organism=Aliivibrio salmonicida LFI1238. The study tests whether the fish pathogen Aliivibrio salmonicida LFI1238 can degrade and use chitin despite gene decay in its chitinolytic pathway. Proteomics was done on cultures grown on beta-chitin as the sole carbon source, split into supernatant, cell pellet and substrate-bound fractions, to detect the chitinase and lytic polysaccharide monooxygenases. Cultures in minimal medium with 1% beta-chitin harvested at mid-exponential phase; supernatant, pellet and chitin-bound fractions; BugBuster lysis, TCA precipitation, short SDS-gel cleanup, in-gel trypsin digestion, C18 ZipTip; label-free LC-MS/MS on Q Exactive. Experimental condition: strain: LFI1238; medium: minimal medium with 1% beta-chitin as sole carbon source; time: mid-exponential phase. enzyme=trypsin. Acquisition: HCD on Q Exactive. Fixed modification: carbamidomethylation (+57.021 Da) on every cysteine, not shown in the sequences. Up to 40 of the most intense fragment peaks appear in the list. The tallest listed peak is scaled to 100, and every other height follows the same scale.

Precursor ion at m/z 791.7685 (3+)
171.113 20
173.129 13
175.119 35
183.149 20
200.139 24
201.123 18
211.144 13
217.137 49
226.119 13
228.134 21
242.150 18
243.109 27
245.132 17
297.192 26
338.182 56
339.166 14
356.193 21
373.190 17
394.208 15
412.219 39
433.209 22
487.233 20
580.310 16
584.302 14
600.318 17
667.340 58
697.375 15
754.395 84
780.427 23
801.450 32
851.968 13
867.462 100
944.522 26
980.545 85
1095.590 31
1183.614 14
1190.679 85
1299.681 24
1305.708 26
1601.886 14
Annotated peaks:
* 175.119 = y1
* 338.182 = y2
* 580.310 = y4
* 667.340 = y5
* 780.427 = y6
* 867.462 = y7
* 980.545 = y8
* 1190.679 = y10
* 1305.708 = y11
* 1601.886 = y14
* 801.450 = y14 2+
* 851.968 = y15 2+
* 245.132 = b2
* 373.190 = b3
* 487.233 = b4
* 600.318 = b5
* 1183.614 = b11
* 697.375 = b13 2+
* 754.395 = b7-H2O
* 217.137 = a2
* 173.129 = int(LS-CO)
* 183.149 = int(PI-CO)
* 200.139 = int(AK)
* 201.123 = int(LS)
* 211.144 = int(PI)
* 228.134 = int(NI)
* 242.150 = int(LQ)
* 243.109 = int(QN)
* 297.192 = int(PAK)
* 356.193 = int(LQN)
* 412.219 = int(PAKD)
Hits:
  MLQNIATPAKDPILSLSIEYR (0.99)
Modified residues: none
Elemental formula: C106H177N27O32S
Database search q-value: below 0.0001
Taxon: Aliivibrio salmonicida
Measured neutral mass: 2372.284 Da